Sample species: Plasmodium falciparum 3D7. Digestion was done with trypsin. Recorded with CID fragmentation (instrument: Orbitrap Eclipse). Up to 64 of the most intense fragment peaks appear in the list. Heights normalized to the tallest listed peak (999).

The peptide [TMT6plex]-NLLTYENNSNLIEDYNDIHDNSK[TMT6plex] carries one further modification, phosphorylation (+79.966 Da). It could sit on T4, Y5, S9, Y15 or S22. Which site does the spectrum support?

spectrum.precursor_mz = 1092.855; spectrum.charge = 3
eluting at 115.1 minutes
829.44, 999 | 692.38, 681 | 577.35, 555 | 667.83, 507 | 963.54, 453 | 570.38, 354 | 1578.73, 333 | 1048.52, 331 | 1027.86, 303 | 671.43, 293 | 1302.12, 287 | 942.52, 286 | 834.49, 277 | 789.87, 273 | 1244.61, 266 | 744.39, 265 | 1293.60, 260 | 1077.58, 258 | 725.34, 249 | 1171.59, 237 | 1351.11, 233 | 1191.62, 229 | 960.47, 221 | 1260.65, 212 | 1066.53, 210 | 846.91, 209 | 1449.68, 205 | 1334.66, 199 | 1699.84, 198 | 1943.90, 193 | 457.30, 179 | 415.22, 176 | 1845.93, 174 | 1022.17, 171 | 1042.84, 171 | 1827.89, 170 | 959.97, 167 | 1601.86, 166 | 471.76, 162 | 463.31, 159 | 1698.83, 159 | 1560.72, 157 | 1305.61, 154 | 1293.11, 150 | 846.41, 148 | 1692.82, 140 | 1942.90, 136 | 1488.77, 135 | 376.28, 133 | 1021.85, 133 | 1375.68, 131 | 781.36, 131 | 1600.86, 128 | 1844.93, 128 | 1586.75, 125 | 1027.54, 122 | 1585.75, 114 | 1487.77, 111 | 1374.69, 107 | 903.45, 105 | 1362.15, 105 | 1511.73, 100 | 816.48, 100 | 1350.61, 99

b_5 at 834.49, b_6 at 963.54 and b_7 at 1077.58: consistent with S9, not with Y5. The ion evidence from b_4 at 671.43, b_5 at 834.49 and b_6 at 963.54 matches a modified S9 and not a modification on T4. On the basis of y_9^2 at 667.83, y_11^2 at 789.87 and y_11 at 1578.73, the site that fits is S9, not Y15. The modification resides on S9; written in full, [TMT6plex]-NLLTYENNS[Phospho]NLIEDYNDIHDNSK[TMT6plex].

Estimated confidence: 99%
Fragment matches:
376.28,y_1
463.31,y_2
577.35,y_3
692.38,y_4
829.44,y_5
415.22,y_5^2
942.52,y_6
471.76,y_6^2
1171.59,y_8
1334.66,y_9
667.83,y_9^2
1449.68,y_10
725.34,y_10^2
1578.73,y_11
789.87,y_11^2
846.41,y_12^2
959.97,y_14^2
457.30,b_2
570.38,b_3
671.43,b_4
834.49,b_5
963.54,b_6
1077.58,b_7
1191.62,b_8
1585.75,b_11
1698.83,b_12
1827.89,b_13
1942.90,b_14
1350.61,b_20^2
1560.72,y_11-H2O
781.36,y_11-NH3^2
816.48,b_5-H2O
1260.65,b_9-H3PO4
1374.69,b_10-H3PO4
1487.77,b_11-H3PO4
1600.86,b_12-H3PO4
1844.93,b_14-H3PO4
846.91,y_12^2 iso1
960.47,y_14^2 iso1
1351.11,b_20^2 iso1
1375.68,b_10-H3PO4 iso1
1488.77,b_11-H3PO4 iso1
1586.75,b_11 iso1
1601.86,b_12-H3PO4 iso1
1699.84,b_12 iso1
1845.93,b_14-H3PO4 iso1
1943.90,b_14 iso1